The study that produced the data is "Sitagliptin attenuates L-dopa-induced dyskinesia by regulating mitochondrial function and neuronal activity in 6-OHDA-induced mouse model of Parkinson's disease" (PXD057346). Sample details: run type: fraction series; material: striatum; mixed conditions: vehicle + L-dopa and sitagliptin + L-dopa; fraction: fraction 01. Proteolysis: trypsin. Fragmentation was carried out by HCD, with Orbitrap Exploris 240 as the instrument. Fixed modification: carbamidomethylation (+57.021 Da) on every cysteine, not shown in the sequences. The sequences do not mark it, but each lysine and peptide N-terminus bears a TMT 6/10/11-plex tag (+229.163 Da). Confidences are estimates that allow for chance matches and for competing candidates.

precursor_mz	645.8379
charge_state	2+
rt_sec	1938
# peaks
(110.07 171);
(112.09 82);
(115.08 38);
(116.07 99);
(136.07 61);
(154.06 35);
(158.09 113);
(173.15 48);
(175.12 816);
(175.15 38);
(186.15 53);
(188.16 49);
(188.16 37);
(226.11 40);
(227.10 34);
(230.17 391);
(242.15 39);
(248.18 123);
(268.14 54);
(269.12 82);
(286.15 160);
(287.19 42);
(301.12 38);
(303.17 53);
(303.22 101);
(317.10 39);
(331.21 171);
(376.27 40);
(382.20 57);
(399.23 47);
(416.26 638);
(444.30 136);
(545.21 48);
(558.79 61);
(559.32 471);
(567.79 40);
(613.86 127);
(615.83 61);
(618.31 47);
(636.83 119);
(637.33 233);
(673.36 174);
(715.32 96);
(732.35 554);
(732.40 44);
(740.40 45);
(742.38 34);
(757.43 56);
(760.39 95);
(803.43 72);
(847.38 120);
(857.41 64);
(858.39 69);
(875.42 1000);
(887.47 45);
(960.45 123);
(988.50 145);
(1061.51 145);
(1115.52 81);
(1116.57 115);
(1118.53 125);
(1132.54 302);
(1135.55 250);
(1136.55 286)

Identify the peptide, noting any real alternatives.
TLDNSDLQR (prob. 0.99)

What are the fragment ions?
imm(R-NH3) at 112.09, y1-NH3+ at 158.09, y1+ at 175.12, intact tag at 230.17, int. LQ at 242.15, y2-NH3+ at 286.15, y2+ at 303.17, a1+ at 303.22, int. DNS at 317.10, b1+ at 331.21, y3-NH3+ at 399.23, y3+ at 416.26, b2+ at 444.30, b3+ at 559.32, y5+ at 618.31, prec-H2O++ at 636.83, b4+ at 673.36, y6-NH3+ at 715.32, y6+ at 732.35, a5+ at 732.40, b5-H2O+ at 742.38, b5+ at 760.39, y7+ at 847.38, b6-H2O+ at 857.41, b6-NH3+ at 858.39, b6+ at 875.42, y8+ at 960.45, b7+ at 988.50

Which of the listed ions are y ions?
y1, y2, y3, y5, y6, y7 and y8.

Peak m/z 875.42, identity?
What appears at m/z 875.42 is b6+, namely the first 6 residues (TLDNSD), charge 1+.

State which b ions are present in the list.
b1, b2, b3, b4, b5, b6 and b7.

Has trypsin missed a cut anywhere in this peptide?
No.